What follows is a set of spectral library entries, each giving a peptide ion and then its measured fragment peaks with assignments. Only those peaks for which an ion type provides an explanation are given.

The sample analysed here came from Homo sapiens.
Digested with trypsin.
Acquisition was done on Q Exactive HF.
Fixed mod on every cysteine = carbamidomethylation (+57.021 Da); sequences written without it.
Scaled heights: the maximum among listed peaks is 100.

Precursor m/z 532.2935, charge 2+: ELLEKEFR
84.045 | 5.1 "immonium E-H2O"
84.081 | 3.4 "immonium K-NH3"
86.097 | 93.8 "immonium L/I"
102.055 | 14.6 "a1+"
112.087 | 2.5 "immonium R-NH3"
120.081 | 1.3 "immonium F"
158.092 | 2.3 "y1-NH3+"
175.119 | 15.1 "y1+"
199.180 | 5.6 "internal-LL-CO"
215.139 | 100.0 "a2+"
225.123 | 10.3 "b2-H2O+"
227.174 | 3.7 "internal-LL"
240.134 | 8.1 "internal-EK-H2O"
243.134 | 61.9 "b2+"
258.145 | 2.2 "internal-EK"
281.653 | 2.2 "y4-NH3++"
290.165 | 6.4 "y4++"
305.160 | 1.8 "y2-NH3+"
322.187 | 46.6 "y2+"
338.207 | 10.0 "b3-H2O+"
345.682 | 11.5 "y5-H2O++"
354.686 | 7.5 "y5++"
356.218 | 5.9 "b3+"
402.720 | 1.5 "y6-NH3++"
411.229 | 43.8 "y6++"
433.219 | 2.3 "y3-H2O+"
451.229 | 25.1 "y3+"
467.250 | 1.4 "b4-H2O+"
467.771 | 22.3 "y7++"
485.259 | 1.3 "b4+"
500.272 | 1.5 "internal-LEKE"
523.287 | 80.8 "precursor-H2O++"
562.299 | 2.7 "y4-NH3+"
579.324 | 52.9 "y4+"
690.354 | 7.9 "y5-H2O+"
708.367 | 71.4 "y5+"
724.388 | 5.5 "b6-H2O+"
742.395 | 3.6 "b6+"
804.425 | 2.3 "y6-NH3+"
821.451 | 66.0 "y6+"
934.535 | 2.0 "y7+"
Probability: 0.99

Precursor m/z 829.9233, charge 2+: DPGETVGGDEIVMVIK
129.103 | 24.8 "y1-H2O+"
130.086 | 8.0 "y1-NH3+"
147.113 | 22.4 "y1+"
155.082 | 8.0 "internal-PG"
173.128 | 7.1 "internal-TV-CO"
185.092 | 32.1 "a2+"
187.071 | 6.7 "internal-GE"
201.124 | 8.3 "internal-TV"
213.087 | 37.2 "b2+"
252.096 | 11.1 "b3-H2O+"
260.197 | 20.2 "y2+"
270.109 | 44.6 "b3+"
284.125 | 24.7 "internal-PGE"
288.119 | 5.6 "internal-GET"
359.266 | 13.1 "y3+"
371.156 | 20.2 "a4+"
381.140 | 8.5 "b4-H2O+"
385.174 | 8.5 "internal-PGET"
399.151 | 47.8 "b4+"
472.205 | 8.5 "a5+"
482.188 | 31.0 "b5-H2O+"
490.307 | 22.5 "y4+"
500.199 | 35.5 "b5+"
571.277 | 14.0 "a6+"
581.257 | 26.2 "b6-H2O+"
589.375 | 10.2 "y5+"
599.268 | 20.9 "b6+"
656.288 | 8.4 "b7+"
763.396 | 5.7 "y15-H2O++"
772.408 | 9.7 "y15++"
957.386 | 6.3 "b10+"
1003.559 | 17.5 "y9+"
1060.573 | 100.0 "y10+"
1070.467 | 8.7 "b11+"
1159.645 | 34.9 "y11+"
1169.536 | 10.2 "b12+"
1260.693 | 43.0 "y12+"
1389.738 | 6.8 "y13+"
1446.749 | 10.1 "y14+"
Probability: 0.99

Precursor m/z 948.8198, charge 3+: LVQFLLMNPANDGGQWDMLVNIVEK
200.139 | 21.0 "internal-VQ-CO"
213.160 | 30.7 "b2+"
227.175 | 12.7 "internal-LL"
228.134 | 49.4 "internal-VQ"
230.077 | 13.5 "internal-ND"
258.145 | 27.2 "y2-H2O+"
261.160 | 16.4 "internal-FL"
276.133 | 13.0 "internal-QF"
276.156 | 42.5 "y2+"
283.140 | 27.7 "internal-NPA"
302.114 | 15.5 "internal-WD"
327.202 | 26.5 "internal-LVN"
341.218 | 67.2 "b3+"
374.243 | 25.4 "internal-FLL"
375.224 | 64.2 "y3+"
389.219 | 25.9 "internal-QFL"
398.167 | 34.4 "internal-PAND"
460.296 | 10.6 "a4+"
488.290 | 53.0 "b4+"
502.304 | 26.8 "internal-QFLL"
512.210 | 12.1 "internal-PANDGG"
573.375 | 17.1 "a5+"
601.371 | 59.0 "b5+"
602.354 | 100.0 "y5+"
679.352 | 10.1 "y11-NH3++"
701.420 | 79.9 "y6+"
714.457 | 50.9 "b6+"
814.505 | 51.1 "y7+"
845.498 | 32.9 "b7+"
934.953 | 16.7 "y17-NH3++"
942.521 | 10.0 "b8-NH3+"
945.545 | 51.9 "y8+"
959.543 | 21.7 "b8+"
1060.572 | 82.4 "y9+"
1246.651 | 64.6 "y10+"
1247.656 | 64.9 "y10+ isotope"
1488.749 | 17.9 "y13+"
1489.748 | 19.7 "y13+ isotope"
1717.832 | 11.2 "y15+"
1718.820 | 19.6 "y15+ isotope"
Probability: 0.99

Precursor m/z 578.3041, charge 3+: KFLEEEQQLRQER
120.081 | 8.9 "immonium F"
175.119 | 13.7 "y1+"
186.124 | 2.8 "b3-H2O++"
215.139 | 3.5 "internal-LE-CO"
243.134 | 4.1 "internal-LE"
258.161 | 3.1 "b2-H2O+"
259.144 | 4.7 "b2-NH3+"
276.171 | 6.5 "b2+"
389.255 | 2.7 "b3+"
479.266 | 7.6 "y7++"
543.788 | 8.0 "y8++"
572.630 | 19.6 "precursor-NH3+++"
599.306 | 2.7 "y9-H2O++"
672.830 | 31.9 "y10++"
720.861 | 2.4 "y11-NH3++"
729.373 | 95.5 "y11++"
794.398 | 3.7 "y12-NH3++"
802.907 | 100.0 "y12++"
Probability: 0.99